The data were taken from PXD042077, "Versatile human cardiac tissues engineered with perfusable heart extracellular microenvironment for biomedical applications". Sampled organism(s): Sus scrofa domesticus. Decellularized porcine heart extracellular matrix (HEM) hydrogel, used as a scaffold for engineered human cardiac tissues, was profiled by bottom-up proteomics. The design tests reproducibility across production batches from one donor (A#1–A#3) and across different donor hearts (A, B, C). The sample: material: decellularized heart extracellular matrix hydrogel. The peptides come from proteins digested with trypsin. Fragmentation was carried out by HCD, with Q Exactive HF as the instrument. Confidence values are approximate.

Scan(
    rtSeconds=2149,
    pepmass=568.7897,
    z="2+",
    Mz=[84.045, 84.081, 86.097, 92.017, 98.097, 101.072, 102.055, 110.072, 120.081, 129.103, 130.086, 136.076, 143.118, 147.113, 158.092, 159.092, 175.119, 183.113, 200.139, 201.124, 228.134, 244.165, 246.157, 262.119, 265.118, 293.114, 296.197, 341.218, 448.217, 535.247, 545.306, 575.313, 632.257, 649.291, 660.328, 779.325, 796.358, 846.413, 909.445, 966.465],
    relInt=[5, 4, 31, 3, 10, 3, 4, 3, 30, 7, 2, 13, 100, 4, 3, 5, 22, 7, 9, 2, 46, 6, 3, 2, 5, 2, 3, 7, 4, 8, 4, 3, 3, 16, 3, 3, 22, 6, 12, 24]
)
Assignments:
| m/z | ion |
|---|---|
| 175.119 | y1 |
| 448.217 | y4 |
| 535.247 | y5 |
| 649.291 | y6 |
| 796.358 | y7 |
| 909.445 | y8 |
| 966.465 | y9 |
| 228.134 | b2 |
| 341.218 | b3 |
| 158.092 | y1-NH3 |
| 143.118 | a1 |
| 200.139 | a2 |
| 262.119 | internal-FN |
| 86.097 | immonium L/I |
| 120.081 | immonium F |
Call: (cam)-IGLFNSSADR - fairly confident, 85%
Modified residues: carbamidomethylation on the N-terminus | Molecular formula: C48H77N15O17 | Calculated mass: 1135.5622 Da | Intensity explained: 74% | Bond coverage: 7 of 9 | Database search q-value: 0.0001 | Measured neutral mass: 1135.565 Da | Residues whose order the peaks leave open: S7-D9